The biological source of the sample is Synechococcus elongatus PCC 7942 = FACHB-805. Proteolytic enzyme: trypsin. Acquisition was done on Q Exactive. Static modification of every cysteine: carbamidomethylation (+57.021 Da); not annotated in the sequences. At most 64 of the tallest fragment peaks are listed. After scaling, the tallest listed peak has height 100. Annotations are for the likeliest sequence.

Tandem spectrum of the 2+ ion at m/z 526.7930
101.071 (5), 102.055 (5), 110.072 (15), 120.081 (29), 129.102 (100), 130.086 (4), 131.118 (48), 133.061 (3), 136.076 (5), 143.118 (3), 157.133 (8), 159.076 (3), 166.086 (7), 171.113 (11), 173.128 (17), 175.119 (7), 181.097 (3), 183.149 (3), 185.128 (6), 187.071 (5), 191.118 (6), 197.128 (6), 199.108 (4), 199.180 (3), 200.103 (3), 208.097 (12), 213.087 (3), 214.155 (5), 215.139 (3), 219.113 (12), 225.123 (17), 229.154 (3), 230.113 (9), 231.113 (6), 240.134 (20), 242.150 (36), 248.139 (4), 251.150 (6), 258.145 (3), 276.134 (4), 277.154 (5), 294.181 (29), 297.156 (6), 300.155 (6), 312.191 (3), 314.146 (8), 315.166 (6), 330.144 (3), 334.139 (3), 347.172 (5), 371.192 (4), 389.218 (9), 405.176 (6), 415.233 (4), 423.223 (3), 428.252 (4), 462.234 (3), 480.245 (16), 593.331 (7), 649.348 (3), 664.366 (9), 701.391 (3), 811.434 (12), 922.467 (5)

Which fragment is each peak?
y1 (166.09), y2 (294.18), y3 (423.22), y4 (480.25), y5 (593.33), y6 (664.37), y7 (811.43), b2 (242.15), b3 (389.22), y2-NH3 (277.15), y4-H2O (462.23), y8-NH3 (922.47), b2-NH3 (225.12), a2 (214.16), GEK-H2O internal (297.16), IGE internal (300.16), GEK internal (315.17), QFA internal (347.17), AIGE internal (371.19), IGEK internal (428.25), Q immonium (101.07), E immonium (102.06), F immonium (120.08)

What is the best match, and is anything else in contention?
IQFAIGEKF
Match confidence: confident, 99%

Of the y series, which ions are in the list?
y1, y2, y3, y4, y5, y6 and y7.

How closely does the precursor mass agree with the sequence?
The calculated value is m/z 526.7924, and the resulting error is +1.2 ppm.

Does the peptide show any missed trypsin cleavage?
Cleavage did not occur after K8; the total is 1.